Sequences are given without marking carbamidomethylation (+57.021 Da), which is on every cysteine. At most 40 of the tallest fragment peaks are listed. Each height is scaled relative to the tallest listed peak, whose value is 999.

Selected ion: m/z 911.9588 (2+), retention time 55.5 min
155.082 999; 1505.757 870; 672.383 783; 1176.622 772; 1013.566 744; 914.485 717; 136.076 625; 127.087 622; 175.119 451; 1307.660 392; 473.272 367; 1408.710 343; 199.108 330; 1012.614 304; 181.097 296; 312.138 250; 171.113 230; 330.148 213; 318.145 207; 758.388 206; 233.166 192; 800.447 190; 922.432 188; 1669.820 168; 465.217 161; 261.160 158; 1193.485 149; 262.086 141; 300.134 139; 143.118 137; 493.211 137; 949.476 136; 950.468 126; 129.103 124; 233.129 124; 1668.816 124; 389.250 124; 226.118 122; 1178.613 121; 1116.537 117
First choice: GPYPTMYVNQPWTIR, probability 0.90
Mods: none
Theoretical neutral mass: 1821.8872 Da
Matched intensity: 72%
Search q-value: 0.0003
Protein: methylmalonyl-CoA mutase (scpA, A0ABY6I019)
Position in protein: 76-90
Marked peaks: 127.087 is a2, 136.076 is Imm-Y, 155.082 is b2, 171.113 is int. PT-CO, 175.119 is y1, 181.097 is int. PT-H2O, 199.108 is int. PT, 226.118 is int. QP, 300.134 is b3-H2O, 312.138 is int. PTM-H2O, 318.145 is b3, 330.148 is int. PTM, 389.250 is y3, 493.211 is int. YPTM, 672.383 is y5, 800.447 is y6, 914.485 is y7, 1176.622 is y9, 1307.660 is y10, 1408.710 is y11, 1505.757 is y12, 1668.816 is y13, 1669.820 is y13 13C

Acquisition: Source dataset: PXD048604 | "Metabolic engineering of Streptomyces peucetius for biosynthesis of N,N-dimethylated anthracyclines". The sample was obtained from Streptomyces peucetius subsp. caesius. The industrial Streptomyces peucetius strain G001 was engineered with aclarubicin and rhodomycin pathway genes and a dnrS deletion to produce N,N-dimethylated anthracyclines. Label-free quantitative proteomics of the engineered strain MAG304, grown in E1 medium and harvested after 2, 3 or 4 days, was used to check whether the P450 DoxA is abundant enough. The proteins had been digested by trypsin. The mass spectrometer used was Q Exactive HF, with HCD as the fragmentation method.